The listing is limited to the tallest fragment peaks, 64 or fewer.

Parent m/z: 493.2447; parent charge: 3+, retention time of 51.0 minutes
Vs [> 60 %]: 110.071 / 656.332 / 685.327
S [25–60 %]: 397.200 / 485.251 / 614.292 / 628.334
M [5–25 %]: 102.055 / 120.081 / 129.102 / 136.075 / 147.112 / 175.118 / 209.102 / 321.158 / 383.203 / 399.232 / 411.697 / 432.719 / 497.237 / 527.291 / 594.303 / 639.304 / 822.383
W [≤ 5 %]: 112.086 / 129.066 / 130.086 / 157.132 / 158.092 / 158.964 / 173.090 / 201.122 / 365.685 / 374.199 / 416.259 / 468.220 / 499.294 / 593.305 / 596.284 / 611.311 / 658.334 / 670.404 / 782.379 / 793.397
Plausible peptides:
1. RLEQEHAEFYR, probability 99%
Modified residues: none
Chemical formula: C65H96N20O20
Intensity explained: 84%
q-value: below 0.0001
From protein: E3 ubiquitin-protein ligase MAG2 (MAG2, Q06436)
Protein's organism: Saccharomyces cerevisiae
Residues the ladder does not order: R1-E3, F9-Y10
Labelled peaks: 102.055 is imm E, 110.071 is imm H, 112.086 is imm R-NH3, 120.081 is imm F, 136.075 is imm Y, 158.092 is y1-NH3, 175.118 is y1, 209.102 is int(HA), 321.158 is y2-NH3, 397.200 is b6²⁺, 399.232 is b3, 411.697 is y6²⁺, 432.719 is b7²⁺, 468.220 is y3-NH3, 485.251 is y3, 497.237 is b8²⁺, 499.294 is a4, 527.291 is b4, 596.284 is y4-H2O, 614.292 is y4, 628.334 is a5, 639.304 is b5-NH3, 656.332 is b5, 685.327 is y5, 793.397 is b6, 822.383 is y6

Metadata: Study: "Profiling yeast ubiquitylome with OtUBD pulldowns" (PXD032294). The sample under study is from Saccharomyces cerevisiae. Sample conditions: material: whole cell lysate, affinity pulldown eluate; medium: YPD; time: mid-exponential phase. Enzyme: trypsin. The experiment used Q Exactive as its mass spectrometer.